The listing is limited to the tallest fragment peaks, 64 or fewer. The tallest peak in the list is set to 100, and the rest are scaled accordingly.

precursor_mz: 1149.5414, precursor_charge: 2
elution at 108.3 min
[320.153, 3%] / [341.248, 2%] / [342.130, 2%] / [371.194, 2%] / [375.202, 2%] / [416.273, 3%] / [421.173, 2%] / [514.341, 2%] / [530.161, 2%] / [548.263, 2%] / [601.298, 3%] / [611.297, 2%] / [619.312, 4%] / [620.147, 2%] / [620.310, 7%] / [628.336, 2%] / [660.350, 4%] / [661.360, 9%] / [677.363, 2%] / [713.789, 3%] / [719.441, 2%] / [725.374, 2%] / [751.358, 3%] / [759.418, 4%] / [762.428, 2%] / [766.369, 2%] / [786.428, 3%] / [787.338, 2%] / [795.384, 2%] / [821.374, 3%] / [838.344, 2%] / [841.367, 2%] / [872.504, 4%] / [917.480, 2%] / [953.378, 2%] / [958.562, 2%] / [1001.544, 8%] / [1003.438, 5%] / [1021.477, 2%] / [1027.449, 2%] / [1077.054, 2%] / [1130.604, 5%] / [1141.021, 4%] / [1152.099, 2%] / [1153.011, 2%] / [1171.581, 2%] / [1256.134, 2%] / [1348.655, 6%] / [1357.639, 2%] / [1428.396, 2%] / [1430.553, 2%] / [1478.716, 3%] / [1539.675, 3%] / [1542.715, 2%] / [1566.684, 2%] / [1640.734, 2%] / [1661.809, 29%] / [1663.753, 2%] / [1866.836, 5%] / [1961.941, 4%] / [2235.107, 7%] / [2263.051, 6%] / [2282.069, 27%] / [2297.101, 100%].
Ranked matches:
1. ATFLDAW[Oxidation]EAM[Oxidation]EELVDEGLVK: 0.90
Monoisotopic mass: 2297.0773 Da
Backbone bonds with an ion: 11 of 19
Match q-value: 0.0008
Protein's organism: Homo sapiens
Identified fragments:
- b3+, 320.15
- b5+, 548.26
- b6-H2O+, 601.30
- b6+, 619.31
- y6+, 660.35
- y7+, 759.42
- b7+, 821.37
- y8+, 872.50
- y9+, 1001.54
- b9-H2O+, 1003.44
- b9+, 1021.48
- y10+, 1130.60
- prec-NH3++, 1141.02
- y12+, 1348.66
- b13+, 1539.68

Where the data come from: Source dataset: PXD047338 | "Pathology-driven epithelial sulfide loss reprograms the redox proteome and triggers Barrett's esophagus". organism=Homo sapiens. Conditions of this sample: material: esophageal biopsy. Proteolytic enzyme: trypsin. Instrument | timsTOF Pro 2.